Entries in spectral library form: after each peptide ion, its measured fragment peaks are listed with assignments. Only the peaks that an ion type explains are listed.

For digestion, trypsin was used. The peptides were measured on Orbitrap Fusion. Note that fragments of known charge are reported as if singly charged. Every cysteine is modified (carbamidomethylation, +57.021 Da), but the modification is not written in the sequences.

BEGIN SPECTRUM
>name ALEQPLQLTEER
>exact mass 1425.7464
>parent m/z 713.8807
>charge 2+
Ion m/z    int        label
================================
101.071    0.13       Q immonium
102.055    0.13       E immonium
157.133    0.44       a2
175.119    0.48       y1
185.128    0.43       b2
304.161    0.09       y2
534.246    0.08       y4
647.336    0.07       y5
775.388    0.10       y6
985.529    1.00       y8
END SPECTRUM
Certainty: almost certain, 99%